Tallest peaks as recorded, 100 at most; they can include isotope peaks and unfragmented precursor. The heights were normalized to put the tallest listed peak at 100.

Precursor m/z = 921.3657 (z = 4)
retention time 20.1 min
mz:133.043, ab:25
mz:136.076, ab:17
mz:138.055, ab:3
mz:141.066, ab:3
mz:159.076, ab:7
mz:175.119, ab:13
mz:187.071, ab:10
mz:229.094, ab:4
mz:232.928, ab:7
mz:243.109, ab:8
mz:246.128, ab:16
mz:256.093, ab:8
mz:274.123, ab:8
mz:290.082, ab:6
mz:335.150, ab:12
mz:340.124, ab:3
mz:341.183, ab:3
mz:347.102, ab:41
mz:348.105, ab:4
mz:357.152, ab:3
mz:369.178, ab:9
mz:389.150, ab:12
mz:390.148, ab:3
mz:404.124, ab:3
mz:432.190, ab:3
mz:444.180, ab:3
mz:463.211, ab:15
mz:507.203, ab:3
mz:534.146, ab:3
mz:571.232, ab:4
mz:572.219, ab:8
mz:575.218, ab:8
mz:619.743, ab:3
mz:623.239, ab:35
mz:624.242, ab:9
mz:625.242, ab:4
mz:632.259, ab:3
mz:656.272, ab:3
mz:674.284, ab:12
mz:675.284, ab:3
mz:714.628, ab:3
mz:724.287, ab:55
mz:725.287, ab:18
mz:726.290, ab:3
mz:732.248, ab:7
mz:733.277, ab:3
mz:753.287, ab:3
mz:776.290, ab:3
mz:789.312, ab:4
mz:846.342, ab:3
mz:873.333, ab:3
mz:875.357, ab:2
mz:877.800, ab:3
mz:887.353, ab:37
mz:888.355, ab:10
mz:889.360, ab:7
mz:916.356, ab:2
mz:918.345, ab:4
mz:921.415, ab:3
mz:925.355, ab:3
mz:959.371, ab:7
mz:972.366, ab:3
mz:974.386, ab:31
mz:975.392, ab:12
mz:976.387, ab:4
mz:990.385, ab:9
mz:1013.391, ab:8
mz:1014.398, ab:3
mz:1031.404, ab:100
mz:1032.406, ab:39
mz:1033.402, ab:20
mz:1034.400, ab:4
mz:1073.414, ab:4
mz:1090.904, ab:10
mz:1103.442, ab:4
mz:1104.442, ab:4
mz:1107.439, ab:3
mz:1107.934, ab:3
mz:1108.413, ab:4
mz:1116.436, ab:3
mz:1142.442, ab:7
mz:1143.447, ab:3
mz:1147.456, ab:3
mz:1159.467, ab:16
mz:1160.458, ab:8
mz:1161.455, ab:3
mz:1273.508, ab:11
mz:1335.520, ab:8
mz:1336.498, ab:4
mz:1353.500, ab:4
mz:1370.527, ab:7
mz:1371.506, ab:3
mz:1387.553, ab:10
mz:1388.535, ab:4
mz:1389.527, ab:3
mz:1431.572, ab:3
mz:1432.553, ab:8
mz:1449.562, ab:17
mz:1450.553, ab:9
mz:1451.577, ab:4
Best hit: GEC[+57.0215]IDVDEC[+57.0215]EKNPC[+57.0215]AGGEC[+57.0215]INNQGSYTC[+57.0215]QC[+57.0215]R at M+2
Confidence: secure, 98%
PTMs: carbamidomethylation on C3, carbamidomethylation on C9, carbamidomethylation on C14, carbamidomethylation on C19, carbamidomethylation on C28 and carbamidomethylation on C30; Elemental formula: C141H222N46O58S6; Share of listed intensity explained: 84%; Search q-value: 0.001; Measured neutral mass: 3681.434 Da (M+2 peak); Stretches of unproven order: G1-E2, I4-D5, C9-K11, P13-C19
Ion assignments:
ion	m/z
y8	1031.404
y5	724.287
b3	347.102
y8 isotope	1032.406
y6	887.353
y4	623.239
y7	974.386
imm. C(cam)	133.043
y8 2nd isotope	1033.402
y5 isotope	725.287
imm. Y	136.076
b12	1449.562
internal C[+57.0215]I-CO	246.128
y9	1159.467
y3	463.211
y1	175.119
internal C[+57.0215]ID	389.150
y7 isotope	975.392
b6	674.284
y2	335.150
y10	1273.508
y6 isotope	888.355
b19++	1090.904
b2	187.071
y11	1387.553
b12 isotope	1450.553
y4 isotope	624.242
internal NQ	243.109
b5	575.218
y8-H2O	1013.391
internal C[+57.0215]I	274.123
b11	1335.520
b12-NH3	1432.553
y6 2nd isotope	889.360
y11-NH3	1370.527
a2	159.076
y9-NH3	1142.442
internal EC[+57.0215]	290.082
b3 isotope	348.105
y9-H2O++	571.232
internal NN	229.094
b8	918.345
y4 2nd isotope	625.242
y8 3rd isotope	1034.400
y7 2nd isotope	976.387
b7	789.312
b25-H2O++	1388.535
y6++	444.180
internal GGEC[+57.0215]	404.124
y5 2nd isotope	726.290
y8-H2O++	507.203
b12-H2O	1431.572
y19++	1116.436
y9-NH3 isotope	1143.447
b6 isotope	675.284
internal TC[+57.0215]Q	390.148
y8-H2O isotope	1014.398
y19-H2O++	1107.439
b20++	1147.456
y19-H2O++ isotope	1107.934
internal NNQ	357.152
b6-H2O	656.272
parent-H2O++++	916.356

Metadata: organism=Homo sapiens. Experimental condition: strain: HEK293T; material: recombinant protein purified from conditioned medium; genotype: POGLUT2 and POGLUT3 double knockout; protein: FBN1 N-terminal fragment. Digestion enzyme: trypsin. Fragmentation by HCD; spectra measured on Q Exactive.